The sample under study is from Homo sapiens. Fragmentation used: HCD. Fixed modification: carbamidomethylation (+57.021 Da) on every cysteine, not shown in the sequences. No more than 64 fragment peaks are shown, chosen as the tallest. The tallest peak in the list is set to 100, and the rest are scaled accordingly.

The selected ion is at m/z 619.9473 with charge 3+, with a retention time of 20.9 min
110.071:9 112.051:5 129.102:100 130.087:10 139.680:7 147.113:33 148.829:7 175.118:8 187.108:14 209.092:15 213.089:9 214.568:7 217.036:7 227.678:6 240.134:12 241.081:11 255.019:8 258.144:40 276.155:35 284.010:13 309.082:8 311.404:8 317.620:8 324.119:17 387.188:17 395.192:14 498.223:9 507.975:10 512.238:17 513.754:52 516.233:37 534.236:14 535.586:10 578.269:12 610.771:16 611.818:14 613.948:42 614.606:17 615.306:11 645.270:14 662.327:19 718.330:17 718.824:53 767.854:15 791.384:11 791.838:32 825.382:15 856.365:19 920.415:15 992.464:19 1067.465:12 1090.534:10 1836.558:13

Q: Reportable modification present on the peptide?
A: Yes. Modification(s): cyclisation to pyroglutamate on the N-terminus.

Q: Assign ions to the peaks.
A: y1-H2O+ 129.102, y1-NH3+ 130.087, y1+ 147.113, b2+ 209.092, int. PD 213.089, y2-H2O+ 258.144, y2+ 276.155, b3+ 324.119, y3-H2O+ 387.188, y12+++ 512.238, y4-H2O+ 516.233, y4+ 534.236, p-H2O+++ 613.948, y10-H2O++ 645.270, y5+ 662.327, y11++ 718.330, y12++ 767.854, y6+ 791.384, b13++ 791.838, y13++ 825.382, b14++ 856.365, y7+ 920.415, b9+ 1067.465

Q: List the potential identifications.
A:
- [Gln->pyro-Glu]-QPDVKEEEEEKEEEK	0.99